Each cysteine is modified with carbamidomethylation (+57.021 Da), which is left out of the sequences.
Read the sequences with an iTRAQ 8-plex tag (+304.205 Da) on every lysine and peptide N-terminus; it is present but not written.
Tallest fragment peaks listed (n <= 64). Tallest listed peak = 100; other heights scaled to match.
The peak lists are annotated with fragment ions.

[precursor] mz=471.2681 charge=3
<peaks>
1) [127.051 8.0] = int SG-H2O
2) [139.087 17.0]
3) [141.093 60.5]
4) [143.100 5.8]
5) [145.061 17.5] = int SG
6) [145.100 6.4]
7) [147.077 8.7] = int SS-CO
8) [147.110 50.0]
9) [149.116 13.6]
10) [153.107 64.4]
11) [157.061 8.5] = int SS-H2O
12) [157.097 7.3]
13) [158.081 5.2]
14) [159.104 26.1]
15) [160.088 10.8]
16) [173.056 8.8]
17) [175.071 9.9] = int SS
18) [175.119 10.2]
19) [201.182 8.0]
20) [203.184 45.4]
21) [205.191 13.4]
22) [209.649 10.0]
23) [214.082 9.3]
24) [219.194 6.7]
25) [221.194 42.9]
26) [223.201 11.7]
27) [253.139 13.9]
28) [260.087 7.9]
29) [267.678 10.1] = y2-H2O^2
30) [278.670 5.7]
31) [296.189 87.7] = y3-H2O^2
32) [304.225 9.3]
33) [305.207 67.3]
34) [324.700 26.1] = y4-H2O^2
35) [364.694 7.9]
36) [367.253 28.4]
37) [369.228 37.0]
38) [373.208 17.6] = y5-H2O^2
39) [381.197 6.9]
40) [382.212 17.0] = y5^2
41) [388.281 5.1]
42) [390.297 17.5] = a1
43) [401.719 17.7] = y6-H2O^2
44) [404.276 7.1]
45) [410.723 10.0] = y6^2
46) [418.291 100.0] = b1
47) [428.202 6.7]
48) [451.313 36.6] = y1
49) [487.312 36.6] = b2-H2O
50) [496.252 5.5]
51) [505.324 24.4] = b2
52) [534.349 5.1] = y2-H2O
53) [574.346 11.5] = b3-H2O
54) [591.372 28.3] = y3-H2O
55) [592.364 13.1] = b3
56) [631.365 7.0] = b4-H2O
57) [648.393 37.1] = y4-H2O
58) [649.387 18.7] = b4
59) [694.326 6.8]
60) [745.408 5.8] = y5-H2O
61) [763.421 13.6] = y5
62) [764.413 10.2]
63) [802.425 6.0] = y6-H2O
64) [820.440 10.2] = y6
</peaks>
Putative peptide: ISSGN[-17.0265]GGTK - 35%
Measured neutral mass: 1410.782 Da

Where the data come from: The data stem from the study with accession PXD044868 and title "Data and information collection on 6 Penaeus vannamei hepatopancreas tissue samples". The sample was prepared from Penaeus vannamei. For digestion, trypsin was used. Instrument used: Q Exactive HF.